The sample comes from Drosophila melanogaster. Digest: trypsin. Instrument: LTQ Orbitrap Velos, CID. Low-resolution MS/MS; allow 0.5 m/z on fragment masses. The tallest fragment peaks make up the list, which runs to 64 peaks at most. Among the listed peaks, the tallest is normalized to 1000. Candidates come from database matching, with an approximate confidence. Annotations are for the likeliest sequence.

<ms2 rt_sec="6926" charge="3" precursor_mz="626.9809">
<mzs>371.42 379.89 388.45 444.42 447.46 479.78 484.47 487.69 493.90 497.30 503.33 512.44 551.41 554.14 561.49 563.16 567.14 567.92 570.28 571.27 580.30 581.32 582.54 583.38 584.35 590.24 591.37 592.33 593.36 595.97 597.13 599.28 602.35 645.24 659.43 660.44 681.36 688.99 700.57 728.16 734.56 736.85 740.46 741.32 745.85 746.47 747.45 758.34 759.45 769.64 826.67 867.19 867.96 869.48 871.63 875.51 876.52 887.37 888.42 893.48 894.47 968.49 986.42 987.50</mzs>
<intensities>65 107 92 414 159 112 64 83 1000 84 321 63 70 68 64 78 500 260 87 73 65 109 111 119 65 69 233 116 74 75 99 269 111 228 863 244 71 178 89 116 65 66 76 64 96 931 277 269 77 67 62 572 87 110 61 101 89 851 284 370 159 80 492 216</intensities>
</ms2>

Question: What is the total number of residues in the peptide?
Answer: Peptide length = 16 residues.

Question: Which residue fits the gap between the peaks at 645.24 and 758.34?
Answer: A gap of 113.10 fits leucine or isoleucine (L/I), residue mass 113.08.

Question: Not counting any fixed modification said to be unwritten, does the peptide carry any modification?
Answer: Yes. On the peptide: carbamidomethylation on C2.

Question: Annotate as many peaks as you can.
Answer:
503.33: y4
602.35: y5
659.43: y6
893.48: y8
447.46: y8++
561.49: y10++
645.24: b5
758.34: b6
887.37: b7
986.42: b8
493.90: b8++
567.14: b9++
688.99: b12++
867.19: b15++
869.48: b7-H2O
968.49: b8-H2O
746.47: y7 or b13++
660.44: y6 isotope
759.45: b6 isotope
888.42: b7 isotope
894.47: y8 isotope
987.50: b8 isotope

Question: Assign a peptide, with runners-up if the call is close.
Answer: QC(+57.02)EQVLEVFSGVDQLK
P(correct): 99%